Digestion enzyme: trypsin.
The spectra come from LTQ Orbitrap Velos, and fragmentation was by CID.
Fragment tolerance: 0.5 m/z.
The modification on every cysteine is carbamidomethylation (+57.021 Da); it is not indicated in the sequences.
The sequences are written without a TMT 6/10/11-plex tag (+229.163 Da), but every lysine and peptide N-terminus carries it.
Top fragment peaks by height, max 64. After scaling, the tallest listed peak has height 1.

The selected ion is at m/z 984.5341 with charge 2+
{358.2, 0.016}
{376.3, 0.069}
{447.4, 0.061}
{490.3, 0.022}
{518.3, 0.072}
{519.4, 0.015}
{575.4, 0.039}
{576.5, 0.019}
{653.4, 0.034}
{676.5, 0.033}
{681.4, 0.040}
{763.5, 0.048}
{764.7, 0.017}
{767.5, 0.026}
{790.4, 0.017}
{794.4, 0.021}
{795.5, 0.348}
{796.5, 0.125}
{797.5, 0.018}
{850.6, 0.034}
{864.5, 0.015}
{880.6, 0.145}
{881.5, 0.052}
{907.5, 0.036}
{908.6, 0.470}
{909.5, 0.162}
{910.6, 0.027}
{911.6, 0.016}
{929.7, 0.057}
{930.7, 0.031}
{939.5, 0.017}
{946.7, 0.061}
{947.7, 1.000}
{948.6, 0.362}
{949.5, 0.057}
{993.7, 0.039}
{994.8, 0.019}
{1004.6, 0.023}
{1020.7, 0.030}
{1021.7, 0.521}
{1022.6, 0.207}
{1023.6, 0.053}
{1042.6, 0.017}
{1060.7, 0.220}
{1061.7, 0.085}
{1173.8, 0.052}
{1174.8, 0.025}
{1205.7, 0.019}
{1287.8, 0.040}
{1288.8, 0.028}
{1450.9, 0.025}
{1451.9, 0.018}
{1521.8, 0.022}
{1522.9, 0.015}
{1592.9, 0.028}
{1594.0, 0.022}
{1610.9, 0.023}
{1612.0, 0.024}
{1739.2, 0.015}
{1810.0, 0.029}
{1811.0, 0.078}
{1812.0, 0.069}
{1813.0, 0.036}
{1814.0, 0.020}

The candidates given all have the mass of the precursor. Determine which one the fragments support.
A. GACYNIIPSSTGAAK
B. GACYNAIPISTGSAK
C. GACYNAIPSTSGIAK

A, which is GACYNIIPSSTGAAK.

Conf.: 0.99
Peak assignments:
- 376.3: y1
- 447.4: y2
- 490.3: a3
- 575.4: y4
- 576.5: y4 isotope
- 653.4: a4
- 676.5: y5
- 681.4: b4
- 763.5: y6
- 764.7: y6 isotope
- 767.5: a5
- 795.5: b5
- 796.5: b5 isotope
- 850.6: y7
- 880.6: a6
- 908.6: b6
- 909.5: b6 isotope
- 929.7: y8-H2O
- 947.7: y8
- 948.6: y8 isotope
- 993.7: a7
- 1004.6: b7-NH3
- 1021.7: b7
- 1022.6: b7 isotope
- 1042.6: y9-H2O
- 1060.7: y9
- 1061.7: y9 isotope
- 1173.8: y10
- 1174.8: y10 isotope
- 1205.7: b9
- 1287.8: y11
- 1288.8: y11 isotope
- 1521.8: b13
- 1522.9: b13 isotope
- 1610.9: y13
- 1612.0: y13 isotope